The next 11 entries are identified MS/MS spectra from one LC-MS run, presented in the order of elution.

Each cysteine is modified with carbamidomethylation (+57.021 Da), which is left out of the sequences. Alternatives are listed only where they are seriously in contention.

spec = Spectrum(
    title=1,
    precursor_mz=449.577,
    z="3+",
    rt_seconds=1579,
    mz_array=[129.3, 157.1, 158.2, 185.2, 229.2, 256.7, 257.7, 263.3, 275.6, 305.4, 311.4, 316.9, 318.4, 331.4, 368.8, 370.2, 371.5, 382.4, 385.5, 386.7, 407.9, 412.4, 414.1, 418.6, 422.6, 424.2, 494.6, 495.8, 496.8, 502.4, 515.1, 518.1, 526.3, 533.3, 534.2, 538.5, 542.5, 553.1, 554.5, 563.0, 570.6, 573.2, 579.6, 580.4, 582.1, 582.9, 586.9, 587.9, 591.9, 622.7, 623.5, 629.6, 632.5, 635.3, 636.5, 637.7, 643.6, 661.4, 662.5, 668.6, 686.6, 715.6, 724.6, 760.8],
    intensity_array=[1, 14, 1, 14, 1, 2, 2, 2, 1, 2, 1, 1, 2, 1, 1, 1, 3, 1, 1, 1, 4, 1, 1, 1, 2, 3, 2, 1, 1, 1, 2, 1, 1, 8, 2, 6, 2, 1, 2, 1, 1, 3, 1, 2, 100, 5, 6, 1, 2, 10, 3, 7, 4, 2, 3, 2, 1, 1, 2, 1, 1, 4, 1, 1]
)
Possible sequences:
#1 ALSSDIVEEQKK (95%)
Explained intensity: 51%
Backbone bonds with an ion: 2 of 11
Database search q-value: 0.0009
Ion assignments: y10++ 582.1; b2 185.2; a2 157.1; y9++ 538.5; b11-H2O++ 591.9

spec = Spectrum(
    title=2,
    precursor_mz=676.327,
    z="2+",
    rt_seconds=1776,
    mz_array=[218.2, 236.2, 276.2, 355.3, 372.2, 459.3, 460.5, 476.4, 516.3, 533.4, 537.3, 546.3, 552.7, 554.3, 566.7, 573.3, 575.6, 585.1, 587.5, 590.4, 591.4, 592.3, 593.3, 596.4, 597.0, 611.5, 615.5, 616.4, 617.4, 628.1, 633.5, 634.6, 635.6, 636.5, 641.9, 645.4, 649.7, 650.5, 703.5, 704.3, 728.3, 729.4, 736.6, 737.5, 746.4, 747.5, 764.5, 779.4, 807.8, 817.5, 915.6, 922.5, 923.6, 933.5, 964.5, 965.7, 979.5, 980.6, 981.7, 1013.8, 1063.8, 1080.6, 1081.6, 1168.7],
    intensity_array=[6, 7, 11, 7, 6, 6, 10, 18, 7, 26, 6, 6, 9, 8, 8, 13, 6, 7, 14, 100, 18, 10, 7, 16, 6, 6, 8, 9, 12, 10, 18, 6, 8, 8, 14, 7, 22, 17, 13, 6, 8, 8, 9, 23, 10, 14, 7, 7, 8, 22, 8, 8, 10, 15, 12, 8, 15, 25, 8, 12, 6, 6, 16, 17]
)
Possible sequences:
#1 SPSTGDAYNLQAK (90%)
Explained intensity: 11%
Backbone bonds with an ion: 7 of 12
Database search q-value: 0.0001
Species: Sus scrofa
Ion assignments: y9 979.5; y5 573.3; y6 736.6; b7 616.4; y8 922.5; b4-H2O 355.3; b8 779.4; y4 459.3; y10 1080.6; y2 218.2

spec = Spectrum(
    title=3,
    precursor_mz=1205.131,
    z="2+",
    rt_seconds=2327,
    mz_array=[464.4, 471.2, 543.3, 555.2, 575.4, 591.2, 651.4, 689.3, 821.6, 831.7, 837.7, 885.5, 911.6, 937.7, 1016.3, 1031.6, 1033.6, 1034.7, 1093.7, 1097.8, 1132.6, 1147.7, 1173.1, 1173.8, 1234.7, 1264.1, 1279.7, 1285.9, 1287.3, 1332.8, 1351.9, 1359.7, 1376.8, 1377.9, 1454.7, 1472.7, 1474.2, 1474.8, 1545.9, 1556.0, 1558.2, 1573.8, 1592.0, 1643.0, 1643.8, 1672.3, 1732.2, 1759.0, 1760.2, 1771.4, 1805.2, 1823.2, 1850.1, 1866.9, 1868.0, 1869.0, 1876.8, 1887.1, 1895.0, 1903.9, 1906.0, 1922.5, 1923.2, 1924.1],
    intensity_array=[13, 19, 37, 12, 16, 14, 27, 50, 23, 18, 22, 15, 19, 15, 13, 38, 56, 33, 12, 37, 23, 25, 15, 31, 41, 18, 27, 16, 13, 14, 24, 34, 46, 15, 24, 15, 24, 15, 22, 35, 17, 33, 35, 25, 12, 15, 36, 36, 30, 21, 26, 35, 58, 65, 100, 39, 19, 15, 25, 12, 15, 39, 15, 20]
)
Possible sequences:
#1 ISVSRPPVTSTHNPVSVYPDTR (90%)
Explained intensity: 31%
Backbone bonds with an ion: 7 of 21
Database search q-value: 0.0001
Species: Sus scrofa
Ion assignments: y17 1866.9; y9 1033.6; b13 1376.8; b5 543.3; b17 1759.0; b13-NH3 1359.7; y9 M+1 1034.7; y14 1573.8; b17 M+1 1760.2; y5 651.4; y10 1147.7; y13-H2O 1454.7; y4-NH3 471.2; y16++ 885.5; y13 1472.7; b9 937.7; b13 M+1 1377.9

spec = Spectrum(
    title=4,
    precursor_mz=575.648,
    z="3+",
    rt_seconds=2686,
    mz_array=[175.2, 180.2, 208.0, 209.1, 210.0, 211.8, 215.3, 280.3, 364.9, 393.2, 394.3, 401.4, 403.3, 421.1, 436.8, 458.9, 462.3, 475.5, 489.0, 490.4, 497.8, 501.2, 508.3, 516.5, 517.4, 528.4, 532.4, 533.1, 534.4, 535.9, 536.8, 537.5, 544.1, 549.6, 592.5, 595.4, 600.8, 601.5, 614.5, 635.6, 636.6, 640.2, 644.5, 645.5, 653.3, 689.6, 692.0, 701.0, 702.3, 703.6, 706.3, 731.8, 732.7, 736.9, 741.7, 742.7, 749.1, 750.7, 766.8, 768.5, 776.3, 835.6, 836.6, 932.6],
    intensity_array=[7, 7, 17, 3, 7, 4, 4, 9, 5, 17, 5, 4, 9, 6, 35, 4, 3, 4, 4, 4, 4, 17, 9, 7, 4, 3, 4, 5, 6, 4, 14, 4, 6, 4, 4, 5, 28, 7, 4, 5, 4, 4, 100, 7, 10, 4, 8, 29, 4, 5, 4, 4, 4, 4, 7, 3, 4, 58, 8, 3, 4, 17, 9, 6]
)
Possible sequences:
#1 QPVLSQAEARELVER (99%)
Explained intensity: 57%
Backbone bonds with an ion: 10 of 14
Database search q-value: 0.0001
Ion assignments: y11++ 644.5; y13++ 750.7; y7++ 436.8; y12++ 701.0; y10++ 600.8; y8++ 501.2; b8-H2O 835.6; y9++ 536.8; b8-H2O M+1 836.6; b5-NH3 508.3; y3 403.3; y12-H2O++ 692.0; y4 516.5; y1 175.2

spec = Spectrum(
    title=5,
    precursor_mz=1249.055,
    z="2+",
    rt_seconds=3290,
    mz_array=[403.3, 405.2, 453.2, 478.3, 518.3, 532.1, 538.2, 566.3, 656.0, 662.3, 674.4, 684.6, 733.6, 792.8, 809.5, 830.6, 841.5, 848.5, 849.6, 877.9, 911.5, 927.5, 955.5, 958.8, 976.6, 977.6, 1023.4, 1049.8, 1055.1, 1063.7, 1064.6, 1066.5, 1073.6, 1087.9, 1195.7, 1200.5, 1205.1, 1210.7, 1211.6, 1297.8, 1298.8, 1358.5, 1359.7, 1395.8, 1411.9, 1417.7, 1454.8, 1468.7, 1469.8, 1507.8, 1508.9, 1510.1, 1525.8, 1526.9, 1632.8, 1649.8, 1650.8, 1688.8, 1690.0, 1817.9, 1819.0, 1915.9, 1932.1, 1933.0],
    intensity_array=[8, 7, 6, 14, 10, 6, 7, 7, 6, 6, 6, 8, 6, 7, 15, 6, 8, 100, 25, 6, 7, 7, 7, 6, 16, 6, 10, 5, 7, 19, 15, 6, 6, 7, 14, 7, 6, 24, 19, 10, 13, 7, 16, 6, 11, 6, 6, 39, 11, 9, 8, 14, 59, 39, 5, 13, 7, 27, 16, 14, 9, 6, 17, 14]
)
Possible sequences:
#1 YCEINEYGGNSFSKPCIFPSK (90%)
Explained intensity: 75%
Backbone bonds with an ion: 13 of 20
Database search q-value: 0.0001
Species: Sus scrofa
Ion assignments: y7 848.5; y14 1525.8; y13 1468.7; y14 M+1 1526.9; y15 1688.8; y7 M+1 849.6; y10 1210.7; y10 M+1 1211.6; y9 1063.7; y17 1932.1; y8 976.6; y15 M+1 1690.0; b6 809.5; y9 M+1 1064.6; y17 M+1 1933.0; y4 478.3; y16 1817.9; b14 1649.8; y13 M+1 1469.8; y12 1411.9; y18++ 1023.4; y11 1297.8; y14-H2O 1507.8; y16 M+1 1819.0; y14-H2O M+1 1508.9; b10 1200.5; a4 538.2; b14 M+1 1650.8; b4 566.3; b7-NH3 955.5; y7-H2O 830.6; b3 453.2; b12-NH3 1417.7; y6-H2O 733.6; b5-H2O 662.3; y8 M+1 977.6; b14-NH3 1632.8

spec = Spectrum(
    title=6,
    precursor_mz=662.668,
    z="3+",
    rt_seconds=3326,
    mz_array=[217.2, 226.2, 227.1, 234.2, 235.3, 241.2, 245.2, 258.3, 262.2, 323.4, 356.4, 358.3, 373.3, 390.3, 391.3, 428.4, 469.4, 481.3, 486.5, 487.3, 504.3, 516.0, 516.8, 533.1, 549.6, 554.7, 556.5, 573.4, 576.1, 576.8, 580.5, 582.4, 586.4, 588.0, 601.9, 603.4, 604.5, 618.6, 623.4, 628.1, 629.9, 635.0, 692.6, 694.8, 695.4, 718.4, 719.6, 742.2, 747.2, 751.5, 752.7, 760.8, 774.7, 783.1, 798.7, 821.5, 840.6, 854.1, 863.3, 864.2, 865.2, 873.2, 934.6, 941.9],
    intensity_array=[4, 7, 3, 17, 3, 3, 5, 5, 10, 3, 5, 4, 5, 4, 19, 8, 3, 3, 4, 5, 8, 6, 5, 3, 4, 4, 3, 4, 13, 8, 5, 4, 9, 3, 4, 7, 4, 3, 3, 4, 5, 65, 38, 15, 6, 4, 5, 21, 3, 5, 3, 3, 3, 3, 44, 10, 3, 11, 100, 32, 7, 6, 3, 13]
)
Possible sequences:
#1 NFELVDPSFQWHGPKGK (99%)
Explained intensity: 58%
Backbone bonds with an ion: 6 of 16
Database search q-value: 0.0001
Species: Sus scrofa
Ion assignments: y15++ 863.3; y11++ 635.0; y14++ 798.7; y12++ 692.6; y13++ or b12-H2O++ 742.2; b3 391.3; a2 234.2; y15-H2O++ 854.1; b2 262.2; y10++ or b5-NH3 586.4; b4 504.3; b5 603.4; b2-NH3 245.2; b4-NH3 487.3; b6 718.4; b5 M+1 604.5; y6 623.4

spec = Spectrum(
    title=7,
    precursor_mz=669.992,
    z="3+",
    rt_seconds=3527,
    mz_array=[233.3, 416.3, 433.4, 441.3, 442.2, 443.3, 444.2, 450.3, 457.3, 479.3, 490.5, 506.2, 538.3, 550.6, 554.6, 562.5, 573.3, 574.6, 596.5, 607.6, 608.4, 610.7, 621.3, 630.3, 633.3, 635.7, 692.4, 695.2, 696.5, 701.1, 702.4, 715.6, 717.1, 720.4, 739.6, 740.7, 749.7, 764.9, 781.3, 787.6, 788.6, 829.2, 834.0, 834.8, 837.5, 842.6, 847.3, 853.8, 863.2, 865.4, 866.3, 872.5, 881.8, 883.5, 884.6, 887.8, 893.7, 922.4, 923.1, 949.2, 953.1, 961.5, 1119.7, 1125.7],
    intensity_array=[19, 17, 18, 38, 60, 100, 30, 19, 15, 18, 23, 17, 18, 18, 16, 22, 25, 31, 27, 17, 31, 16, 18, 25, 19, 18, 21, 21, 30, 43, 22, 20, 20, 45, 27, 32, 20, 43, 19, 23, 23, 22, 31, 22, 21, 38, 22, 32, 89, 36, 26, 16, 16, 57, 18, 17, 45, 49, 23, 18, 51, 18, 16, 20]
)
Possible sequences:
#1 VLAPQVSFGPEYASEEER (90%)
Explained intensity: 31%
Backbone bonds with an ion: 8 of 17
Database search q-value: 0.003
Ion assignments: y15++ 863.2; y7++ 442.2; y7 883.5; y6 720.4; y12++ 701.1; b9-H2O++ 441.3; b8 842.6; b6 608.4; b15++ 788.6; y4 562.5; y6-H2O 702.4; b11 1125.7; b9++ 450.3; y7 M+1 884.6; y3 433.4; y3-NH3 416.3

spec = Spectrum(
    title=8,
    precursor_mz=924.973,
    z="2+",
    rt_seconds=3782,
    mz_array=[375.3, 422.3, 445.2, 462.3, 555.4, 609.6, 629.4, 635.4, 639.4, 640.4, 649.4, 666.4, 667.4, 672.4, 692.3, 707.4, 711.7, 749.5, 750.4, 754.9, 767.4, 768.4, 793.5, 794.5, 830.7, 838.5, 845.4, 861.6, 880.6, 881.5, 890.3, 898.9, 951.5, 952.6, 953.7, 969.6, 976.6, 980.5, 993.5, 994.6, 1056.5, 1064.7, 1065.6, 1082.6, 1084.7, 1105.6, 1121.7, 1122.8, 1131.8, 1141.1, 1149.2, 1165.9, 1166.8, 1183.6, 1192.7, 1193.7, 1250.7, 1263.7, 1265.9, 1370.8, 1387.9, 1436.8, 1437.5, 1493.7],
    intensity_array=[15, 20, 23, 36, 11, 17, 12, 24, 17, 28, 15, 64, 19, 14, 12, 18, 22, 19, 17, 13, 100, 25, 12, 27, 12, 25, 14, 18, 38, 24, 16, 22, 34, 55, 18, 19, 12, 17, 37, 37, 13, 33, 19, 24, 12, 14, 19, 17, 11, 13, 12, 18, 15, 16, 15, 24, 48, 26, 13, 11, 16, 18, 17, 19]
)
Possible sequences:
#1 QVQTEAAQLLTGFSNKN (99%)
Explained intensity: 58%
Backbone bonds with an ion: 10 of 16
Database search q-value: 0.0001
Ion assignments: y7 767.4; y6 666.4; b9-NH3 952.6; y8 880.6; y9 993.5; y4 462.3; b9-H2O 951.5; b10-H2O 1064.7; b6-NH3 640.4; y12 1263.7; b8-H2O 838.5; y7 M+1 768.4; y8 M+1 881.5; b10 1082.6; y4-NH3 445.2; b9 969.6; y10 1121.7; y14 1493.7; y6 M+1 667.4; b10-H2O M+1 1065.6; b9-NH3 M+1 953.7; y10 M+1 1122.8; b6-H2O 639.4; b11 1183.6; b13 1387.9; y11 1192.7; y3 375.3; y6-NH3 649.4; a6 629.4; y9-NH3 976.6; b13-NH3 1370.8

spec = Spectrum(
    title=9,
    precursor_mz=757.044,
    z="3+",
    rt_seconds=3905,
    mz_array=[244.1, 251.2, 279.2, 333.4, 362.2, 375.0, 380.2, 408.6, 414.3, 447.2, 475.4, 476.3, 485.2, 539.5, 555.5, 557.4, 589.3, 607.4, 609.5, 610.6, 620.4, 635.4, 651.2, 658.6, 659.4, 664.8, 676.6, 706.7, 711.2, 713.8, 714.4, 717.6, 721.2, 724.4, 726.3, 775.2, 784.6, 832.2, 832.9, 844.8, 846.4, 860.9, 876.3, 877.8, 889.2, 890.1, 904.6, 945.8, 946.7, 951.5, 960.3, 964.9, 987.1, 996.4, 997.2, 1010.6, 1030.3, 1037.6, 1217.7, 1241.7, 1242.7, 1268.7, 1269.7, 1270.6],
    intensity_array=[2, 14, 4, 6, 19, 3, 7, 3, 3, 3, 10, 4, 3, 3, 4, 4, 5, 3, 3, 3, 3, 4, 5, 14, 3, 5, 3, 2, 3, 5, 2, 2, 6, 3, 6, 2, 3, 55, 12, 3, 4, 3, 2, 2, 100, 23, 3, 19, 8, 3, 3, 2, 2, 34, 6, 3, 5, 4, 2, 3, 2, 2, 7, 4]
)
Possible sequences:
#1 DYTINPNAYLLDQKTGEWK (99%)
Explained intensity: 62%
Backbone bonds with an ion: 8 of 18
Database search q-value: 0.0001
Species: Sus scrofa
Ion assignments: y15++ 889.2; y14++ 832.2; y17++ 996.4; b3-H2O 362.2; y16++ 945.8; y17-H2O+++ 658.6; a2 251.2; b4-H2O 475.4; b3 380.2; y2 333.4; b5-H2O 589.3; b2 279.2; b4-H2O M+1 476.3; b16++ 904.6; b5 607.4; y10++ 609.5; y5 620.4; y10 1217.7

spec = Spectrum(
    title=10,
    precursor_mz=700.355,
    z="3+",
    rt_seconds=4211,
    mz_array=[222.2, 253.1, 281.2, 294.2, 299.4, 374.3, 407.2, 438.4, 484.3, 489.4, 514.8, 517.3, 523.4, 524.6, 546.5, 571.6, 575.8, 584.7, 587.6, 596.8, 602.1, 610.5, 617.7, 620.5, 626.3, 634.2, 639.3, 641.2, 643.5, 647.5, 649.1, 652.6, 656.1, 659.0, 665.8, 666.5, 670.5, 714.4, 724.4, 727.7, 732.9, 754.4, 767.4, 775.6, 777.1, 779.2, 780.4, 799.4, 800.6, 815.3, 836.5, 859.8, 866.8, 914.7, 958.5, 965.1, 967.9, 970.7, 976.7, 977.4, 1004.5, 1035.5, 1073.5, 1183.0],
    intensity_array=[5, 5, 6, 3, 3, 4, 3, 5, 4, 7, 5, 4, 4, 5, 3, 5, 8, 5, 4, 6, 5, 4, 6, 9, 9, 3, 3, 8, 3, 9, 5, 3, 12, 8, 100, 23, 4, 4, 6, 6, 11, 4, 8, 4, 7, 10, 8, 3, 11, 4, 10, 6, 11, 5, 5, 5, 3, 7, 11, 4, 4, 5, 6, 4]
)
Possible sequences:
#1 FLFENQTPAHVYYRWK (90%)
Explained intensity: 7%
Backbone bonds with an ion: 5 of 15
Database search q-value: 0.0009
Ion assignments: y15++ 976.7; b6 779.2; b12++ 724.4; y9++ 610.5; y5 815.3

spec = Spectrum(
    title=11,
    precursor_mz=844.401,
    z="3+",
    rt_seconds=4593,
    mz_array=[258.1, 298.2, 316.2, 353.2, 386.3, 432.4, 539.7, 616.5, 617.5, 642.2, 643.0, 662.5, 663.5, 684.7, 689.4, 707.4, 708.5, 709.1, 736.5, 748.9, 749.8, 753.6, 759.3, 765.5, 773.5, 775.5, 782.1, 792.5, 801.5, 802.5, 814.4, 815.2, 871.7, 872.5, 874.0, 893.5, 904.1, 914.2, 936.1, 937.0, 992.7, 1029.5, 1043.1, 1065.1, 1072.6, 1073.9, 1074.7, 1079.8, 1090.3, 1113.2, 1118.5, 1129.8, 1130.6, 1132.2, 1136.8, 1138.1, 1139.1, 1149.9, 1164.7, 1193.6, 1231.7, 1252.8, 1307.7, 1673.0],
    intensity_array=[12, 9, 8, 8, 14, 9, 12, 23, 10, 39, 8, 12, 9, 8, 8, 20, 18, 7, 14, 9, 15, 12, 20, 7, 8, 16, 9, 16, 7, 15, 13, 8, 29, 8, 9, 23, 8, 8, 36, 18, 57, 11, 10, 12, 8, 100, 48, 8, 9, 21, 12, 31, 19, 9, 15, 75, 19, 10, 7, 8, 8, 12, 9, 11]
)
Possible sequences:
#1 AWQYLEDETLGFGKSVCDSLGR (99%)
Explained intensity: 27%
Backbone bonds with an ion: 9 of 21
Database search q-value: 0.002
Ion assignments: y19++ 1073.9; y12++ 642.2; y8 893.5; y6 707.4; b9 1136.8; b3 386.3; b9-H2O 1118.5; b5 662.5; b2 258.1; y4 432.4; y14++ 748.9; b6-H2O 773.5; b16-H2O++ 904.1; b10-H2O 1231.7

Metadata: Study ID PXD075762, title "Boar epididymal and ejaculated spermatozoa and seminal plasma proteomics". The sample under study is from Sus scrofa domesticus. Experimental condition: strain: Pietrain; material: epididymal spermatozoa; health: mature fertile; fraction: gel band 14; extract: SDS extraction, SDS-PAGE in-gel tryptic digest. Enzyme: trypsin. Spectra were recorded on LTQ Orbitrap Velos using CID fragmentation. Fragment masses are of low resolution, good to about 0.5 m/z.